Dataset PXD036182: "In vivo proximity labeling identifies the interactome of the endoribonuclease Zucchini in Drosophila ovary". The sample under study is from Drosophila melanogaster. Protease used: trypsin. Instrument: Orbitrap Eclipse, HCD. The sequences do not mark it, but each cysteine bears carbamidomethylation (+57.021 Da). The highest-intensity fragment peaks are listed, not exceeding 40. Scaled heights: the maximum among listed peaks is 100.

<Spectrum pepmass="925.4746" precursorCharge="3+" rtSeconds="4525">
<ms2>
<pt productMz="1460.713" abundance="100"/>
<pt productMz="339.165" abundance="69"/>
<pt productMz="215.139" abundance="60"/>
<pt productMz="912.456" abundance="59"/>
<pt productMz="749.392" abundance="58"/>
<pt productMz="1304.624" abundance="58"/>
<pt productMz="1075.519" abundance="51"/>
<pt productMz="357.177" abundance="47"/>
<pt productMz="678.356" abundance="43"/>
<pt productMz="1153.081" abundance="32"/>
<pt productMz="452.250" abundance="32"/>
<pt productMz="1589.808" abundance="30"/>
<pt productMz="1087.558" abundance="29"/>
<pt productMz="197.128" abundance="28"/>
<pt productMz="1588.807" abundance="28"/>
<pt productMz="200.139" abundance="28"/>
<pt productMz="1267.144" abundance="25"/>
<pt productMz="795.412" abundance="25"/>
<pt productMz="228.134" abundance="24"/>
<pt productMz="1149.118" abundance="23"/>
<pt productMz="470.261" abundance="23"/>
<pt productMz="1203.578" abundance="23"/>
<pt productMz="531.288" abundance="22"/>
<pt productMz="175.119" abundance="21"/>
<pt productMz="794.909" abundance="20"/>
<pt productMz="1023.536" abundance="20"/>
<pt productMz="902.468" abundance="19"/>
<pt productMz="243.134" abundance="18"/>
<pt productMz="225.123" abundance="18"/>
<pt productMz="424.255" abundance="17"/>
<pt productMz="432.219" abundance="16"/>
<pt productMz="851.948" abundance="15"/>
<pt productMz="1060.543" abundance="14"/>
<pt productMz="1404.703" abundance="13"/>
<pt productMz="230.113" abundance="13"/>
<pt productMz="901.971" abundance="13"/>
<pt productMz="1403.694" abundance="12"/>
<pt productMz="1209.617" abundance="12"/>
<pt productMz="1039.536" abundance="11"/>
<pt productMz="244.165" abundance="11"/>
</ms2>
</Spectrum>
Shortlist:
1. EINLMEELTLKGVTQYYAFVQER | 0.99
PTMs: none | Chemical formula: C125H196N30O39S | Error: +0.8 ppm | Backbone bonds with an ion: 17 of 22 | Organism: Drosophila melanogaster
Peak labels: 175.119 -> y1 | 200.139 -> internal-IN-CO | 215.139 -> a2 | 225.123 -> b2-H2O | 228.134 -> internal-IN | 230.113 -> internal-TQ | 243.134 -> b2 | 339.165 -> b3-H2O | 357.177 -> b3 | 432.219 -> y3 | 452.250 -> b4-H2O | 470.261 -> b4 | 531.288 -> y4 | 678.356 -> y5 | 749.392 -> y6 | 794.909 -> y13(2+) | 795.412 -> y13(2+) isotope | 901.971 -> y15(2+) | 902.468 -> y15(2+) isotope | 912.456 -> y7 | 1075.519 -> y8 | 1087.558 -> y18(2+) | 1153.081 -> y19(2+) | 1203.578 -> y9 | 1209.617 -> y20(2+) | 1304.624 -> y10 | 1403.694 -> y11 | 1404.703 -> y11 isotope | 1460.713 -> y12 | 1588.807 -> y13 | 1589.808 -> y13 isotope